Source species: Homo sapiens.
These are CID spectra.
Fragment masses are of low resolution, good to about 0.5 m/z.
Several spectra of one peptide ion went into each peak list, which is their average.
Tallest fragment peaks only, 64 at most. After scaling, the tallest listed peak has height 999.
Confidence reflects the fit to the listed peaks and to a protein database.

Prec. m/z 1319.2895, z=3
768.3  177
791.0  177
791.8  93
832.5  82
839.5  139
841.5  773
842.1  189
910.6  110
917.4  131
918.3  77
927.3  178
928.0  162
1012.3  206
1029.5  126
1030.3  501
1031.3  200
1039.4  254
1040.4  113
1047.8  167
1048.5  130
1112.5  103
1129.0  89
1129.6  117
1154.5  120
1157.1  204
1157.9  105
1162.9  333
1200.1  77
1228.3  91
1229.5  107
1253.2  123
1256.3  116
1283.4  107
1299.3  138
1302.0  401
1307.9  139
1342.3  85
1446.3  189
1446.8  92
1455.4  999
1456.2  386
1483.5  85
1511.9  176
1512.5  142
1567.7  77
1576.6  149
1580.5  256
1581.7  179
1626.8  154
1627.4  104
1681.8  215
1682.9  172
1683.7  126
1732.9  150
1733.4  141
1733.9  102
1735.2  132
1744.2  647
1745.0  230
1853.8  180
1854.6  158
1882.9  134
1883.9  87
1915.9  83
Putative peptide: QAAAQPHTEIPEGTTAEEAGIGDTPSLEDEAAGHVTQAR
Chance of being right: 90%
Close rivals: n/a
PTMs: none
Chemical formula: C164H259N49O65
Intensity explained: 62%
Bond coverage: 20 of 38
Order not shown by the fragments: Q1-A3, A4-Q5, P6-H7, P11-E12, G13-E17, G20-I21, G22-D23, S26-L27, G33-R39
Annotated peaks:
768.3  177 y7
791.0  177 y15^2+
791.8  93 unknown
832.5  82 unknown
839.5  139 y8
841.5  773 y16^2+
842.1  189 unknown
910.6  110 y9
917.4  131 b9-17
918.3  77 b9-17 M+1
927.3  178 unknown
928.0  162 unknown
1012.3  206 y20^2+
1029.5  126 b10-18
1030.3  501 b10-17
1031.3  200 b10-17 M+1
1039.4  254 y10
1040.4  113 y10 M+1
1047.8  167 y21^2+
1048.5  130 unknown
1112.5  103 y22^2+
1129.0  89 b23-18^2+
1129.6  117 unknown
1154.5  120 y11
1157.1  204 unknown
1157.9  105 unknown
1162.9  333 y34^3+
1200.1  77 y35-17^3+
1228.3  91 unknown
1229.5  107 y36^3+
1253.2  123 unknown
1256.3  116 unknown
1283.4  107 y12
1299.3  138 unknown
1302.0  401 unknown
1307.9  139 unknown
1342.3  85 y27^2+
1446.3  189 unknown
1446.8  92 unknown
1455.4  999 y29^2+
1456.2  386 unknown
1483.5  85 y14
1511.9  176 y30^2+
1512.5  142 unknown
1567.7  77 unknown
1576.6  149 y31^2+
1580.5  256 y15
1581.7  179 y15 M+1
1626.8  154 y32^2+
1627.4  104 unknown
1681.8  215 y16
1682.9  172 y16 M+1
1683.7  126 unknown
1732.9  150 unknown
1733.4  141 unknown
1733.9  102 unknown
1735.2  132 unknown
1744.2  647 y34^2+
1745.0  230 unknown
1853.8  180 y18
1854.6  158 unknown
1882.9  134 unknown
1883.9  87 unknown
1915.9  83 unknown